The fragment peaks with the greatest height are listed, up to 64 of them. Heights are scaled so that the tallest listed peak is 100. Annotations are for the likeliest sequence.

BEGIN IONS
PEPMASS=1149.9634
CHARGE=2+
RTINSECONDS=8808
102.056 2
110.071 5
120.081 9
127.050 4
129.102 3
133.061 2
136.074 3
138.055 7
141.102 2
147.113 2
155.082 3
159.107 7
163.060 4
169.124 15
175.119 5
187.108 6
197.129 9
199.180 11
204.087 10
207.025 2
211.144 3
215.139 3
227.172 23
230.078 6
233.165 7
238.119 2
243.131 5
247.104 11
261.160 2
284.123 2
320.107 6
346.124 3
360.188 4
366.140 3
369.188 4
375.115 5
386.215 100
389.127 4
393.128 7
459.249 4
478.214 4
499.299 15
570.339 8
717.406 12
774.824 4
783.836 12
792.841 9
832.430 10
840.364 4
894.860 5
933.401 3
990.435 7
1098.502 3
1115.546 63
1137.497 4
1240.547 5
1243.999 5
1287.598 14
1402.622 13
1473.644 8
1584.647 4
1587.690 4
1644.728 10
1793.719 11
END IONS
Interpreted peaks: [(120.081, "imm F"), (155.082, "internal PG"), (175.119, "y1"), (187.108, "b2"), (207.025, "internal C[Methylthio]G"), (211.144, "internal LP"), (284.123, "internal DPA"), (369.188, "y4-NH3"), (375.115, "b4-H2O"), (386.215, "y4"), (393.128, "b4"), (499.299, "y5"), (570.339, "y6"), (717.406, "y7"), (832.430, "y8"), (1115.546, "y11"), (1287.598, "y13"), (1402.622, "y14"), (1587.690, "y16"), (1644.728, "y17"), (1793.719, "y18")]
Assignment: SVC[Methylthio]GLC[Methylthio]GNADGDPADDFALPGGR (confidence 99%)
PTMs: methylthio (MMTS) blocking on C3 and methylthio (MMTS) blocking on C6
Monoisotopic mass: 2297.9174 Da
Mass error: -2.2 ppm
Intensity explained: 55%
Bonds covered: 14 of 22
Species: Gallus gallus

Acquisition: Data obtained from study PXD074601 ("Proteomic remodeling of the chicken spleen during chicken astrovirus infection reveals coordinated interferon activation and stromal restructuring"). This sample is of Gallus gallus origin. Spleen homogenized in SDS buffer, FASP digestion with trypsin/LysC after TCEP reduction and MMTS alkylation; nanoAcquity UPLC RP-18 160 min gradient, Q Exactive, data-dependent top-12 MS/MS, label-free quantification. Sample details: strain: specific-pathogen-free White Leghorn; material: spleen; time: 4 days post-infection. Proteins were subjected to digestion with trypsin. Instrument used: Q Exactive.